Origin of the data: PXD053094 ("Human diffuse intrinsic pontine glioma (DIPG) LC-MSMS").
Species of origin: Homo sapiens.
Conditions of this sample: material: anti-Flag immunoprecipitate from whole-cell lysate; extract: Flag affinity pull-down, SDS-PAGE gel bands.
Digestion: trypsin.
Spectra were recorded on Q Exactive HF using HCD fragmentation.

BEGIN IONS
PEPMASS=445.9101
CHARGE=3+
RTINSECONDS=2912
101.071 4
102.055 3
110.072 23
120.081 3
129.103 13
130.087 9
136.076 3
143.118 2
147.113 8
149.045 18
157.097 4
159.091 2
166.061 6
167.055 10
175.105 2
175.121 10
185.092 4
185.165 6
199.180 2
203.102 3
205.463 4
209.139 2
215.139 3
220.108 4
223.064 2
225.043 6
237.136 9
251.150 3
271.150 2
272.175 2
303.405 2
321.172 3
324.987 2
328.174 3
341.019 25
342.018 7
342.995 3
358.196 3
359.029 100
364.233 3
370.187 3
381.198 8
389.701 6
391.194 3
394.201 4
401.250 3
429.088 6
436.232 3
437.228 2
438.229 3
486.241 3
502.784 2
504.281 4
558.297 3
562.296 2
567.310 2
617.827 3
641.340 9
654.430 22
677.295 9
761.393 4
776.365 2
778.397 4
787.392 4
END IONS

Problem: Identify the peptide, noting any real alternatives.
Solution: TTEILHHLSER, probability 0.90

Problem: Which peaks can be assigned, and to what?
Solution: 102.06 = imm E, 110.07 = imm H, 175.11 = a2, 175.12 = y1, 185.09 = b2-H2O, 203.10 = b2, 321.17 = y5++, 389.70 = y6++, 391.19 = y3, 502.78 = y8++, 504.28 = y4, 558.30 = y9-H2O++, 567.31 = y9++, 617.83 = y10++, 641.34 = y5, 778.40 = y6

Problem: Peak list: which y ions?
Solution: y1, y3, y4, y5, y6, y8, y9 and y10.

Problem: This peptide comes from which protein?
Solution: HAUS augmin-like complex subunit 1 (HAUS1, Q96CS2), residues 33 to 43.